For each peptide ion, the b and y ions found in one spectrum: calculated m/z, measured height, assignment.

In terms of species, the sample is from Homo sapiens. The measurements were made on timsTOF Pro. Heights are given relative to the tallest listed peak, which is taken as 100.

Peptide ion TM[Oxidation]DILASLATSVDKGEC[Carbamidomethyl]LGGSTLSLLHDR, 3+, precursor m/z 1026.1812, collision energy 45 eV
249.090 (rel. int. 89) "b2"
290.146 (rel. int. 11) "y2"
364.117 (rel. int. 94) "b3"
427.205 (rel. int. 52) "y3"
477.201 (rel. int. 42) "b4"
540.289 (rel. int. 21) "y4"
578.309 (rel. int. 78) "y11^2"
590.285 (rel. int. 100) "b5"
634.852 (rel. int. 72) "y12^2"
653.373 (rel. int. 19) "y5"
661.323 (rel. int. 21) "b6"
740.405 (rel. int. 30) "y6"
824.909 (rel. int. 56) "b16^2"
853.489 (rel. int. 47) "y7"
861.439 (rel. int. 25) "b8"
904.924 (rel. int. 47) "b17^2"
929.460 (rel. int. 52) "y17^2"
954.537 (rel. int. 11) "y8"
978.994 (rel. int. 44) "y18^2"
1022.510 (rel. int. 37) "y19^2"
1073.034 (rel. int. 72) "y20^2"
1098.590 (rel. int. 21) "y10"
1108.552 (rel. int. 75) "y21^2"
1155.612 (rel. int. 25) "y11"
1165.094 (rel. int. 59) "y22^2"
1208.610 (rel. int. 64) "y23^2"
1244.129 (rel. int. 99) "y24^2"
1300.671 (rel. int. 46) "y25^2"
1334.651 (rel. int. 29) "b13"
1357.213 (rel. int. 32) "y26^2"
1414.727 (rel. int. 64) "y27^2"
1428.726 (rel. int. 21) "y13"

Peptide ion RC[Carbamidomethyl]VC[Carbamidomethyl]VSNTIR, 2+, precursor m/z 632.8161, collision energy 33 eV
416.207 (rel. int. 46) "b3"
576.238 (rel. int. 86) "b4"
590.326 (rel. int. 81) "y5"
675.307 (rel. int. 100) "b5"
689.394 (rel. int. 19) "y6"
849.425 (rel. int. 64) "y7"
876.381 (rel. int. 36) "b7"
948.493 (rel. int. 97) "y8"
977.429 (rel. int. 78) "b8"
1090.513 (rel. int. 78) "b9"
1108.524 (rel. int. 74) "y9"

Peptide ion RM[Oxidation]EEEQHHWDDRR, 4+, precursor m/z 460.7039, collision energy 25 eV
223.627 (rel. int. 100) "y3^2"
374.180 (rel. int. 45) "y5^2"
433.186 (rel. int. 29) "b3"
442.710 (rel. int. 41) "y6^2"
446.247 (rel. int. 61) "y3"
511.239 (rel. int. 87) "y7^2"
562.229 (rel. int. 58) "b4"
575.268 (rel. int. 52) "y8^2"
639.790 (rel. int. 37) "y9^2"
691.272 (rel. int. 15) "b5"
819.330 (rel. int. 26) "b6"
956.389 (rel. int. 34) "b7"